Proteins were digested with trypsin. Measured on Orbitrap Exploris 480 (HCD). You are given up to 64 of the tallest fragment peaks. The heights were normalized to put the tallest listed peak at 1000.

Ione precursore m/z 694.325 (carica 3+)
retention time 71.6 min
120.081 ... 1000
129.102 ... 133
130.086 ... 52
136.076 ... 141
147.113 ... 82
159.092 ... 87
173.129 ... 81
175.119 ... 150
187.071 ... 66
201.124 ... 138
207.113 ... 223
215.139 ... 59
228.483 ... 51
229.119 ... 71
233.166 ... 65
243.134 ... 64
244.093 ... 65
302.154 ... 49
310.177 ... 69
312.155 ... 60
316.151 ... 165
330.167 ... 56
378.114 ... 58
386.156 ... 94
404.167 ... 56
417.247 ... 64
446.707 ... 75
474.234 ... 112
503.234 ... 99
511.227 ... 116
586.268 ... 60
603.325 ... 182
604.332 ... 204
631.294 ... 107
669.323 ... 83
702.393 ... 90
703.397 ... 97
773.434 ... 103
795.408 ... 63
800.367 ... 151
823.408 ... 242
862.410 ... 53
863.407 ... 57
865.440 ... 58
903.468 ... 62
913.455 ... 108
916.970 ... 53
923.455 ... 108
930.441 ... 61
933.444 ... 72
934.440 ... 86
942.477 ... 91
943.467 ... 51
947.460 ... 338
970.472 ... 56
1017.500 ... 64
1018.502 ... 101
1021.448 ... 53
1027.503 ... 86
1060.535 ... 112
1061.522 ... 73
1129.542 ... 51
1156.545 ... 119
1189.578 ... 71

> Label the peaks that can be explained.
120.081 [immonium F] | 129.102 [y1-H2O] | 130.086 [y1-NH3] | 136.076 [immonium Y] | 147.113 [y1] | 310.177 [y2] | 316.151 [b5 2+] | 378.114 [internal-MMD] | 386.156 [b3-H2O] | 404.167 [b3] | 446.707 [b7 2+] | 503.234 [b4] | 511.227 [b8 2+] | 631.294 [b5] | 669.323 [y5] | 800.367 [y6] | 913.455 [y7] | 1021.448 [b8]

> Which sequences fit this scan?
HEHVQFNEFLMMDIYK
Reliability: secure, 99%
Probably co-isolated: SFDQRDLAQDEAVWLER (3+, m/z 693.34): 175.119 [y1] | 417.247 [y3] | 603.325 [y4] | 702.393 [y5] | 773.434 [y6] | 862.410 [b7] | 933.444 [b8] | 1017.500 [y8]